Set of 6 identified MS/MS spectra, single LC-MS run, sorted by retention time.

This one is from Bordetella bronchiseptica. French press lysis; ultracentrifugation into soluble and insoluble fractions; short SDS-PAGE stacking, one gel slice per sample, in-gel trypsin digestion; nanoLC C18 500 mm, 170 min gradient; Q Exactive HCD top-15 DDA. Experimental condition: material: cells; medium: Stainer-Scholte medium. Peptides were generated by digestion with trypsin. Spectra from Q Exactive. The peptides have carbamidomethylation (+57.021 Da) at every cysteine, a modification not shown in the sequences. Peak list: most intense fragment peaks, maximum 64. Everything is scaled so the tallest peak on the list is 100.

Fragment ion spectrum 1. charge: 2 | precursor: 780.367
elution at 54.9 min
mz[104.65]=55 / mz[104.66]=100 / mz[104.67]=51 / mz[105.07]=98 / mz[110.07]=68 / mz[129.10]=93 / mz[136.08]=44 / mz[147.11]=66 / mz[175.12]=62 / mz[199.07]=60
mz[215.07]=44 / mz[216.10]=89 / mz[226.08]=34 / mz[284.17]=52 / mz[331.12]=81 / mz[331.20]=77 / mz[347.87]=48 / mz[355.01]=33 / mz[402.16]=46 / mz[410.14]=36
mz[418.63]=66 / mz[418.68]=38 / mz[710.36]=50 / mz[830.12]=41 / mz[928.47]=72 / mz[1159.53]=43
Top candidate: SQDAMVFATHSTHK, probability 99%
Organism: Bordetella bronchiseptica
Neutral mass: 1558.719 Da
Ions assigned: 110.07 = imm(H), 129.10 = y1-H2O, 147.11 = y1, 199.07 = b2-NH3, 216.10 = b2, 284.17 = y2, 331.12 = b3, 402.16 = b4, 710.36 = y6, 928.47 = y8

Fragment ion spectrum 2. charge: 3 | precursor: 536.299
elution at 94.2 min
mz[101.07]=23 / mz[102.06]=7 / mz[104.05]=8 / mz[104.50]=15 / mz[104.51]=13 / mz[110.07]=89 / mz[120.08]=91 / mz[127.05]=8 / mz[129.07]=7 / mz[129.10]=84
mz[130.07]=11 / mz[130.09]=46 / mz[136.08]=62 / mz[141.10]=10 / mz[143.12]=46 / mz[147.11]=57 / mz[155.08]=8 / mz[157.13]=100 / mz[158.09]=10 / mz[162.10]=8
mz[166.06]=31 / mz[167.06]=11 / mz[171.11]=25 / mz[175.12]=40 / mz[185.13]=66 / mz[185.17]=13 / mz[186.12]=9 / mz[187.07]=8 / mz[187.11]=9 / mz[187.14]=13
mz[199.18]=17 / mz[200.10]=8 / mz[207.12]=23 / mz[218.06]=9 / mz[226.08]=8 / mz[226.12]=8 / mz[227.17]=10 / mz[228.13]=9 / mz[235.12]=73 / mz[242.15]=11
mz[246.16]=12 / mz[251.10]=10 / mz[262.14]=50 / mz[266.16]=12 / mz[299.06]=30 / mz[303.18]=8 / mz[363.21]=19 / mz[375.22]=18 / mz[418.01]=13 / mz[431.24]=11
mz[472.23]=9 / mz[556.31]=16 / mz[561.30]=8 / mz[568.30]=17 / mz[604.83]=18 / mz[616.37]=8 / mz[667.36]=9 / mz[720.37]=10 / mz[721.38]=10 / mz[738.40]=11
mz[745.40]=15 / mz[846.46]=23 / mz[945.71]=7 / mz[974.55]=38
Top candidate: LAVDPHKTELQIDK, probability 99%
Organism: Bordetella bronchiseptica
Neutral mass: 1605.875 Da
Ions assigned: 101.07 = imm(Q), 102.06 = imm(E), 110.07 = imm(H), 129.10 = y1-H2O, 130.09 = y1-NH3, 147.11 = y1, 157.13 = a2, 185.13 = b2, 262.14 = y2, 363.21 = internal PHK, 375.22 = y3, 556.31 = y9++, 604.83 = y10++, 616.37 = y5, 738.40 = y13-H2O++, 745.40 = y6, 846.46 = y7, 974.55 = y8
Probable co-eluting peptide: QDFDYQAAVHQGAR, 3+, precursor 535.92. Ions: 175.12 = y1, 246.16 = y2, 303.18 = y3, 431.24 = y4, 568.30 = y5, 667.36 = y6

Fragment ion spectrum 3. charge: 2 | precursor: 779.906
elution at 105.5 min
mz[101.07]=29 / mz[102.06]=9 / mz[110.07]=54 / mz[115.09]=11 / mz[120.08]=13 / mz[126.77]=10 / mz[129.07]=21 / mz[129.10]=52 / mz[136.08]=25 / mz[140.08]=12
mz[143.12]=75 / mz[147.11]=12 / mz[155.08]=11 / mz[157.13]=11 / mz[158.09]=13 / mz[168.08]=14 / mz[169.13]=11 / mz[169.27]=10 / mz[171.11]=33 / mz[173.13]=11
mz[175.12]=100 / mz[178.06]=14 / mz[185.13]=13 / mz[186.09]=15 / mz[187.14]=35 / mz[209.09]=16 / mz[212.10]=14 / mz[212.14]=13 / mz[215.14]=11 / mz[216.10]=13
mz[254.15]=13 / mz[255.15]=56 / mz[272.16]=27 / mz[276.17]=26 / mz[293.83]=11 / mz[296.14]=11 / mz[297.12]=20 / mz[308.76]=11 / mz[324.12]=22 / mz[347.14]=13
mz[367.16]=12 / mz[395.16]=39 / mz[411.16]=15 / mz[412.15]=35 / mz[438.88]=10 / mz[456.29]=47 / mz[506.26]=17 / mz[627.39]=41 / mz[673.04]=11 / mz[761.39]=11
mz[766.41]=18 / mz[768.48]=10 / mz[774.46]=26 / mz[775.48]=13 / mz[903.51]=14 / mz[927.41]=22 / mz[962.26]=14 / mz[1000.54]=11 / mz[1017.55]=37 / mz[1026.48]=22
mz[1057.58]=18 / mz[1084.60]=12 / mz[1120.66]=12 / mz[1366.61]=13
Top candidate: QGQDLNEFPNLKR, probability 99%
Organism: Bordetella bronchiseptica
Neutral mass: 1557.797 Da
Ions assigned: 101.07 = a1, 102.06 = imm(E), 120.08 = imm(F), 158.09 = a2, 168.08 = b2-H2O, 175.12 = y1, 186.09 = b2, 296.14 = b3-H2O, 297.12 = b3-NH3, 411.16 = b4-H2O, 412.15 = b4-NH3, 627.39 = y5, 774.46 = y6, 903.51 = y7, 1017.55 = y8

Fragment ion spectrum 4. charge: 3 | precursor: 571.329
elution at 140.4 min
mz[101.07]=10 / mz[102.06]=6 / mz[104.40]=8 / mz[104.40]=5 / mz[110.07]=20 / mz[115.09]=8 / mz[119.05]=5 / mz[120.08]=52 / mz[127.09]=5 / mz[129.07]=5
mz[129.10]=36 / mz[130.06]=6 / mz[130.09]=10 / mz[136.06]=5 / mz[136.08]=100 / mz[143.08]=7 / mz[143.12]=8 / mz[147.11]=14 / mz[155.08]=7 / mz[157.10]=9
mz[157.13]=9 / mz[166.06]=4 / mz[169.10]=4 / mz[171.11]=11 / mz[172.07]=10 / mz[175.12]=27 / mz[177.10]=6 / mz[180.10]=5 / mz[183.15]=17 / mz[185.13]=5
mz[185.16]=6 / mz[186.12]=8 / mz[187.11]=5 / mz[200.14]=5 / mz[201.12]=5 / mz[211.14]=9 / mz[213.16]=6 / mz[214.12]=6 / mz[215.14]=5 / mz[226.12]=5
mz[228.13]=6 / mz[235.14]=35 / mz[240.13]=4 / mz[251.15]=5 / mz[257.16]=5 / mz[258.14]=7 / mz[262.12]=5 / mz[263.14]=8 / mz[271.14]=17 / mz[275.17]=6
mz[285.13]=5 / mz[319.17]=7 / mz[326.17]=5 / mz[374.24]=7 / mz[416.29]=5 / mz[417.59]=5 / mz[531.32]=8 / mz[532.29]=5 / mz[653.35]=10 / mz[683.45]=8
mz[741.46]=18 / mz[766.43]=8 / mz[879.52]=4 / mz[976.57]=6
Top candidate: VGNVIM(+15.99)VGKDPLVVQK, probability 90%
Organism: Bordetella bronchiseptica
Neutral mass: 1710.965 Da
Ions assigned: 101.07 = imm(Q), 129.10 = a2, 130.09 = y1-NH3, 147.11 = y1, 157.10 = b2, 257.16 = y2-H2O, 258.14 = y2-NH3, 271.14 = b3, 275.17 = y2, 374.24 = y3, 683.45 = y6

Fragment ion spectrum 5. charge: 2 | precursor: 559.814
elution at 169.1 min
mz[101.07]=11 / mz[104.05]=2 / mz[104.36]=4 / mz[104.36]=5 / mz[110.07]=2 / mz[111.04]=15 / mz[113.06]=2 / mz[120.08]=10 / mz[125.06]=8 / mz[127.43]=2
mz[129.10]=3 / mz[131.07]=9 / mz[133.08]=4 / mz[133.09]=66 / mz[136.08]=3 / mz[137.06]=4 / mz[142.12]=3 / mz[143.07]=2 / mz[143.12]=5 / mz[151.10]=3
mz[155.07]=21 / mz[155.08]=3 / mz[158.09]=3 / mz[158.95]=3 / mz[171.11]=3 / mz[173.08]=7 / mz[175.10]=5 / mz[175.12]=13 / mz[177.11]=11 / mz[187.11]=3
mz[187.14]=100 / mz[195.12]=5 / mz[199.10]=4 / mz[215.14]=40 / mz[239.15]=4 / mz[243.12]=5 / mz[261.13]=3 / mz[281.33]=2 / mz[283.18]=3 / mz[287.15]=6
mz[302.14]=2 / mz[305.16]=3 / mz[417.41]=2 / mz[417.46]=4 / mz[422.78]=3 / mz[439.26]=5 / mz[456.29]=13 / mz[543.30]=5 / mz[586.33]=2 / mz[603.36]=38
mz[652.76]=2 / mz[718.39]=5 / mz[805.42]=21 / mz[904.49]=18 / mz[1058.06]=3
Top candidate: TLVSDFPALR, probability 99%
Organism: Bordetella bronchiseptica
Neutral mass: 1117.613 Da
Ions assigned: 120.08 = imm(F), 158.09 = y1-NH3, 175.12 = y1, 187.11 = internal VS, 187.14 = a2, 215.14 = b2, 302.14 = internal VSD, 439.26 = y4-NH3, 456.29 = y4, 603.36 = y5, 718.39 = y6, 805.42 = y7, 904.49 = y8

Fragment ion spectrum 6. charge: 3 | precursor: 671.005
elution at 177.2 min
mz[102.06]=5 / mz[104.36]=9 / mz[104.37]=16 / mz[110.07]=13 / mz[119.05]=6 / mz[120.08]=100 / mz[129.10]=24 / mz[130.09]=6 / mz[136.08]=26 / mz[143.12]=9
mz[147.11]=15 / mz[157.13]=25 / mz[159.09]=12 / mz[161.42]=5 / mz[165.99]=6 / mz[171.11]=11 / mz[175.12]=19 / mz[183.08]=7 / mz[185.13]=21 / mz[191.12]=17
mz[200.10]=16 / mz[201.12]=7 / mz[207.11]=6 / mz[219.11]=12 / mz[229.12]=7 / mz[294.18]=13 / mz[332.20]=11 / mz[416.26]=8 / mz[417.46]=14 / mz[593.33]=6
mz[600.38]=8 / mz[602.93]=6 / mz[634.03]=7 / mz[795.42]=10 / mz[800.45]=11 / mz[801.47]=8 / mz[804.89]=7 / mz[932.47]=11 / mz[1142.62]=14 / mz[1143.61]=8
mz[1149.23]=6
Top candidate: LAFASSGSGTSIHMAGELFK, probability 90%
Organism: Bordetella bronchiseptica
Neutral mass: 2009.993 Da
Ions assigned: 102.06 = imm(E), 110.07 = imm(H), 120.08 = imm(F), 129.10 = y1-H2O, 130.09 = y1-NH3, 147.11 = y1, 157.13 = a2, 185.13 = b2, 191.12 = internal AF-CO, 201.12 = internal SI, 219.11 = internal AF, 294.18 = y2, 332.20 = b3, 593.33 = y5, 795.42 = y7, 804.89 = y16++, 932.47 = y8